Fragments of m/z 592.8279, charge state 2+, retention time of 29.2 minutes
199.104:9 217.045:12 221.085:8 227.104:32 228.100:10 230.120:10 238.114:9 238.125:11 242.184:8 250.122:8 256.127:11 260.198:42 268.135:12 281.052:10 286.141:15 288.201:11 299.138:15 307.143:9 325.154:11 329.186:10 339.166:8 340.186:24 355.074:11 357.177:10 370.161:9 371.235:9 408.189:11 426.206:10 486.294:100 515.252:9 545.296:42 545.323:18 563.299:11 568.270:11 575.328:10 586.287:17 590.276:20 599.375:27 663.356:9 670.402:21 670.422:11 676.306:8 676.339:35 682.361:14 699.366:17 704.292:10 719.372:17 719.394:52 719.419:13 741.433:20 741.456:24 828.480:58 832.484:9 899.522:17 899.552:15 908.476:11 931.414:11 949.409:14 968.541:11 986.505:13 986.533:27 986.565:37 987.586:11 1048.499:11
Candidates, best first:
#1 TPSASAALPELK 0.99
Calculated mass: 1183.6449 Da
Precursor mass error: -3.0 ppm
Explained intensity: 42%
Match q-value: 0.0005
Organism: Mus musculus
Peak annotations: 486.294 = y4; 828.480 = y8; 260.198 = y2; 986.565 = y10; 599.375 = y5; 741.456 = y7; 340.186 = int(LPE); 586.287 = b7; 699.366 = b8; 899.522 = y9; 286.141 = b3; 968.541 = y10-18; 568.270 = b7-18; 670.422 = y6; 426.206 = b5-18; 357.177 = b4; 371.235 = y7^2; 199.104 = b2; 515.252 = b6; 339.166 = b4-18

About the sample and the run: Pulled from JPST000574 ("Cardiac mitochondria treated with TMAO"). The origin of the sample is Mus musculus. Cardiac mitochondrial fractions; SDS-PAGE lanes cut into 7 sections, in-gel trypsin digestion; nano-LC (ChromeXP C18 chip, trap and elute, 40 min gradient) coupled to TripleTOF 5600+ via nano-ESI, duplicate injections. The enzyme used for digestion was trypsin. The experiment used TripleTOF 5600 as its mass spectrometer.